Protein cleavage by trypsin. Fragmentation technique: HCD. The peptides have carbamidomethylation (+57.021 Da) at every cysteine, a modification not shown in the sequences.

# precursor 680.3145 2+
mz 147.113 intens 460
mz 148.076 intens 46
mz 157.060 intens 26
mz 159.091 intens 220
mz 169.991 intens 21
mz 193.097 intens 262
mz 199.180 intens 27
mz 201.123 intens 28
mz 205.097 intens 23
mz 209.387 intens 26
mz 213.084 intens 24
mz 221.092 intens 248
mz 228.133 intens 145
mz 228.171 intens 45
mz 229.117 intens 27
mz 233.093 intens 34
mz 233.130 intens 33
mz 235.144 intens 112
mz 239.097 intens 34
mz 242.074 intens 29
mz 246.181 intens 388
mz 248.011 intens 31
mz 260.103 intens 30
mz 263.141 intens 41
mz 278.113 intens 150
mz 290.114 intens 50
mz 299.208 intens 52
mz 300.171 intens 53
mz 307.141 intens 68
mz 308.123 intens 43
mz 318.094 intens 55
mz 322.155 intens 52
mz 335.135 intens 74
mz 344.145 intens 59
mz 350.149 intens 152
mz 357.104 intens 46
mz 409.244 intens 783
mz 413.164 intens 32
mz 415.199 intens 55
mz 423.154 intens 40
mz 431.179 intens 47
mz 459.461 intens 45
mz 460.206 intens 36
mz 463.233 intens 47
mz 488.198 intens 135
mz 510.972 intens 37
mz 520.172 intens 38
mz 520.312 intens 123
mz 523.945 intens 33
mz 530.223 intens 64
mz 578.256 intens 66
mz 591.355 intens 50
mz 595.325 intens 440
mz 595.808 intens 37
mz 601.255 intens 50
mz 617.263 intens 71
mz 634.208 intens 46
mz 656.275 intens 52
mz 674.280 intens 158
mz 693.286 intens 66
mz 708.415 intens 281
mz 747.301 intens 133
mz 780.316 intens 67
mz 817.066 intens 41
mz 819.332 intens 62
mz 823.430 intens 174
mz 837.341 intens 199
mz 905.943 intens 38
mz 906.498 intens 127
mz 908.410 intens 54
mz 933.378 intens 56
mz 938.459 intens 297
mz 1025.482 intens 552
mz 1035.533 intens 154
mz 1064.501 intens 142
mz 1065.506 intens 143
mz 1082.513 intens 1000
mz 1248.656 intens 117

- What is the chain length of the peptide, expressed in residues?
  It contains 12 residues.

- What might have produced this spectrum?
  GGYGSDDLWYVK (confidence 99%)

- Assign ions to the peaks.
  147.113 = y1 | 159.091 = imm(W) | 193.097 = int GY-CO | 201.123 = int DL-CO | 221.092 = int GY | 228.171 = y2-H2O | 229.117 = int DL | 235.144 = int YV-CO | 246.181 = y2 | 260.103 = b3-H2O | 263.141 = int YV | 278.113 = b3 | 290.114 = int YGS-H2O | 300.171 = int LW | 307.141 = a4 | 308.123 = int YGS | 318.094 = int SDD | 322.155 = int WY-CO | 335.135 = b4 | 344.145 = int DDL | 350.149 = int WY | 409.244 = y3 | 415.199 = int DLW | 431.179 = int SDDL | 463.233 = int LWY | 530.223 = int DDLW | 578.256 = int DLWY | 595.325 = y4 | 634.208 = b7-H2O | 708.415 = y5 | 747.301 = b8-H2O | 823.430 = y6 | 933.378 = b9-H2O | 938.459 = y7 | 1064.501 = y9-H2O | 1065.506 = y9-H2O isotope | 1082.513 = y9

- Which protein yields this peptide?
  Lipoprotein (B9G79_07090, A0A1Z3N7B0, Bdellovibrio bacteriovorus), residues 77 to 88.